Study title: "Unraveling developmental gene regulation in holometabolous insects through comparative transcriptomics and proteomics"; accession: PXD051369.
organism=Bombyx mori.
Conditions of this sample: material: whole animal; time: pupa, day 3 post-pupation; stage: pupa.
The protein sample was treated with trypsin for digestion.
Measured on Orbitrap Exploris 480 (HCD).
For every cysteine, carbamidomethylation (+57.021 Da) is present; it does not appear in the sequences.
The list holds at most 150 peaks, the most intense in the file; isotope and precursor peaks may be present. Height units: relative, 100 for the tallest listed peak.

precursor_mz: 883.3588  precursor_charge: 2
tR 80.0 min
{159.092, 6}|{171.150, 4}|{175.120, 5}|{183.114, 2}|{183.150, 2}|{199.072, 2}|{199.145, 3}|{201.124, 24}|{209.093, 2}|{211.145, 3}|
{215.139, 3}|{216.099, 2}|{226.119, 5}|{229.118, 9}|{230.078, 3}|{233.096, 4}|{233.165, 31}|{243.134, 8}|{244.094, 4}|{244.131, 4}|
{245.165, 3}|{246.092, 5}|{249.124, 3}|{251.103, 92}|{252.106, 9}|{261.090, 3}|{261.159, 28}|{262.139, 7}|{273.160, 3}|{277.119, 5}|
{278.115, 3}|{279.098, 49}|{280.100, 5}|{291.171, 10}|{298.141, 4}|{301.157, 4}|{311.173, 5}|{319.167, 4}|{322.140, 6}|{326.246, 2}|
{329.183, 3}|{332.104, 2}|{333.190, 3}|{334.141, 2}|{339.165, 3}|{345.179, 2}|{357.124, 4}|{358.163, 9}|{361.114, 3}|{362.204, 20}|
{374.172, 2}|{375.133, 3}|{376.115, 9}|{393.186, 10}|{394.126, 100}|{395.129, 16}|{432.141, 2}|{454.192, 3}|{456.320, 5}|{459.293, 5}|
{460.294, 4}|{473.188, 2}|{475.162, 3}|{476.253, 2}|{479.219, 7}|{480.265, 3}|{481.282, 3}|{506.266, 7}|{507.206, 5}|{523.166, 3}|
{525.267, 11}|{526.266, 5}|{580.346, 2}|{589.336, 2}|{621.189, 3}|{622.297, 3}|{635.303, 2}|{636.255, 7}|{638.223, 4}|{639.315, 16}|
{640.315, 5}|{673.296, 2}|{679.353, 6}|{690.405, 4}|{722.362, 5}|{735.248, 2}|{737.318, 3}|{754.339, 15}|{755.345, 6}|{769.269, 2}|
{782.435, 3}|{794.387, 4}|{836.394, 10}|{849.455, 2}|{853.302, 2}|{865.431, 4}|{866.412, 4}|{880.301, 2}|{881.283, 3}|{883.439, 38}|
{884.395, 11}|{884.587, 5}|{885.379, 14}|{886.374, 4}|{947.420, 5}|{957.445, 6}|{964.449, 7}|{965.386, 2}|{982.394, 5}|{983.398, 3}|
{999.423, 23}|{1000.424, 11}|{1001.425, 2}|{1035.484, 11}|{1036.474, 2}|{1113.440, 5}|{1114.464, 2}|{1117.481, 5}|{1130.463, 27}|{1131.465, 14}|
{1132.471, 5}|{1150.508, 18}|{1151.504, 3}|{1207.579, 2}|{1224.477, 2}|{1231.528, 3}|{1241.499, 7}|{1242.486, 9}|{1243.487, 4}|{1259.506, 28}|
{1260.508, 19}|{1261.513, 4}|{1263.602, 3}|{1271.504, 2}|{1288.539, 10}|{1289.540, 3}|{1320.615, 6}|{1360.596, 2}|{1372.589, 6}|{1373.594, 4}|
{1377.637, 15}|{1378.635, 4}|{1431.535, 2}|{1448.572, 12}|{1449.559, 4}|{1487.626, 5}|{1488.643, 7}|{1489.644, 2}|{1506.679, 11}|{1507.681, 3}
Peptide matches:
1. DYDIEMNMDNYTNK (99%)
Theoretical neutral mass: 1764.6971 Da | Precursor mass error: +3.4 ppm | Explained intensity: 59% | Backbone bonds with an ion: 11 of 13
Matched peaks: 201.124: internal-DI-CO, 215.139: internal-IE-CO, 216.099: internal-TN, 229.118: internal-DI, 230.078: internal-DN, 243.134: internal-IE, 244.131: y2-NH3, 246.092: internal-MN, 251.103: a2, 252.106: a2 M+1, 261.090: b2-H2O, 261.159: y2, 278.115: internal-NY, 279.098: b2, 280.100: b2 M+1, 345.179: y3-NH3, 357.124: internal-EMN-H2O, 358.163: internal-DIE, 362.204: y3, 374.172: internal-IEM, 375.133: internal-EMN, 376.115: b3-H2O, 394.126: b3, 395.129: b3 M+1, 475.162: internal-NMDN, 479.219: a4, 507.206: b4, 525.267: y4, 526.266: y4 M+1, 636.255: b5, 639.315: y5, 640.315: y5 M+1, 737.318: y6-NH3, 754.339: y6, 755.345: y6 M+1, 885.379: y7, 982.394: y8-NH3, 983.398: y8-NH3 M+1, 999.423: y8, 1000.424: y8 M+1, 1001.425: y8 M+2, 1113.440: y9-NH3, 1130.463: y9, 1131.465: y9 M+1, 1132.471: y9 M+2, 1241.499: y10-H2O, 1242.486: y10-NH3, 1243.487: y10-NH3 M+1, 1259.506: y10, 1260.508: y10 M+1, 1261.513: y10 M+2, 1372.589: y11, 1373.594: y11 M+1, 1487.626: y12